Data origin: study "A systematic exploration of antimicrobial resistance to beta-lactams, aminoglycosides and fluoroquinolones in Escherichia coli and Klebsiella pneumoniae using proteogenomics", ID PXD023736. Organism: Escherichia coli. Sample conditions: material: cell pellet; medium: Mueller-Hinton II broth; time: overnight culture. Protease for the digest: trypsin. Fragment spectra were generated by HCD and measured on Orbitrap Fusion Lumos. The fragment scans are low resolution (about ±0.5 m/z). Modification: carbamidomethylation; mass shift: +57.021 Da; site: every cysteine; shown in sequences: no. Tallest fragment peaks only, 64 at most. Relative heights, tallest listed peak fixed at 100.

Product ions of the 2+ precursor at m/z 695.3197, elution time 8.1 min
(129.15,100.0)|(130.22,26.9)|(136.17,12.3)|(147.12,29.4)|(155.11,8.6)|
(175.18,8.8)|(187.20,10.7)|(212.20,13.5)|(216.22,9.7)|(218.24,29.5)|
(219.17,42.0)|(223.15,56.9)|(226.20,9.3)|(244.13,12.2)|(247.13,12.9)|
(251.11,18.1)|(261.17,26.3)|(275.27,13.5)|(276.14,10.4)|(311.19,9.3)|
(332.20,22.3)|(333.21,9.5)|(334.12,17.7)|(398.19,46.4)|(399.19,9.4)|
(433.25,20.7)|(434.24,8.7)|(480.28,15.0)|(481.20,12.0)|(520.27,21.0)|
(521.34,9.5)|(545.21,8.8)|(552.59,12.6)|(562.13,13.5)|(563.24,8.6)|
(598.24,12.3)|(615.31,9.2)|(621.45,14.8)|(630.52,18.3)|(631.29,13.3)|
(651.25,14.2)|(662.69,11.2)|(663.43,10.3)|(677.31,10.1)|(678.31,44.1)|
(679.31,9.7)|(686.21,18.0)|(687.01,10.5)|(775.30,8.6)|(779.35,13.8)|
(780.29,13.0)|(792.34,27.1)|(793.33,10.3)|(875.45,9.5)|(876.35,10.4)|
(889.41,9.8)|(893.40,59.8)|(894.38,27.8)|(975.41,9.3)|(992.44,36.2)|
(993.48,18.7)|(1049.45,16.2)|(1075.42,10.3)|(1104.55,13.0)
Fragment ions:
* 147.12 = y1
* 261.17 = y2
* 332.20 = y3
* 433.25 = y4
* 520.27 = y5
* 621.45 = y6
* 311.19 = y6²⁺
* 678.31 = y7
* 792.34 = y8
* 893.40 = y9
* 992.44 = y10
* 251.11 = b2
* 398.19 = b3
* 598.24 = b5
* 129.15 = y1-H2O
* 244.13 = y2-NH3
* 875.45 = y9-H2O
* 223.15 = a2
* 686.21 = p-H2O²⁺
* 136.17 = imm Y
* 399.19 = b3 isotope
* 521.34 = y5 isotope
* 679.31 = y7 isotope
* 793.33 = y8 isotope
* 894.38 = y9 isotope
* 993.48 = y10 isotope
Interpretation: SYM[Oxidation]VTNGTSTANK
Match probability: 99%
Lower-ranked matches: none found
PTMs: oxidation on M3
Molecular formula: C56H92N16O23S
Theoretical neutral mass: 1388.6242 Da
Mass error: +0.5 ppm
Bonds covered: 11 of 12
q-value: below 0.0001
From protein: Inducible lysine decarboxylase (cadA, P0A9H4)
Neutral mass: 1388.625 Da